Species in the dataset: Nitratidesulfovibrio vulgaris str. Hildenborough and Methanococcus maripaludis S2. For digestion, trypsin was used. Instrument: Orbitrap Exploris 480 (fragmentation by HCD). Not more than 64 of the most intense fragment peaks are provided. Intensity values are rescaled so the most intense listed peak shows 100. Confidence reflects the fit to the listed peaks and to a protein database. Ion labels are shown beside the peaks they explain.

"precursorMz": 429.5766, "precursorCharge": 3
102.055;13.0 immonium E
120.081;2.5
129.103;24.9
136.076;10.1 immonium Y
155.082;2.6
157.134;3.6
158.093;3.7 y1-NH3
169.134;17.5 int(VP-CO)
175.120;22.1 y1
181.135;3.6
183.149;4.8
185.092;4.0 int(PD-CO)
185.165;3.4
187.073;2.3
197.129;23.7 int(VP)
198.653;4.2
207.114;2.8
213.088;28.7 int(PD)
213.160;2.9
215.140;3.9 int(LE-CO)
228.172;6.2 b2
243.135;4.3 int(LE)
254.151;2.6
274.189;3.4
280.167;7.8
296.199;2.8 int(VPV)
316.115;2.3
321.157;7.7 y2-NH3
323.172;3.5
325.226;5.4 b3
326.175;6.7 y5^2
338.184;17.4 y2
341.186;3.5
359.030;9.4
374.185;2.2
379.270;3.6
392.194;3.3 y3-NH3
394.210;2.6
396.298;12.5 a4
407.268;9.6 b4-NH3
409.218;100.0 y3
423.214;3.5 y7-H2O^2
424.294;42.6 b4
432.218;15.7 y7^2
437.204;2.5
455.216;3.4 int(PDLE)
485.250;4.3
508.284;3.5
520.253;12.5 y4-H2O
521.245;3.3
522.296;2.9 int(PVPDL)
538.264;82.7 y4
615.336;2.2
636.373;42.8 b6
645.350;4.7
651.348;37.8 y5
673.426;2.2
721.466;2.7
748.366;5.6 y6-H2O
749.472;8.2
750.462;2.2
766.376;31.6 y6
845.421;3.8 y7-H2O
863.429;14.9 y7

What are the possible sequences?
* KVPVPDLEAYR (confidence 99%)

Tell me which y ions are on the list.
y1, y2, y3, y4, y5, y6 and y7.

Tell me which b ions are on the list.
b2, b3, b4 and b6.

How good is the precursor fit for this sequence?
m/z calculated: 429.5750. Resulting error: +3.8 ppm.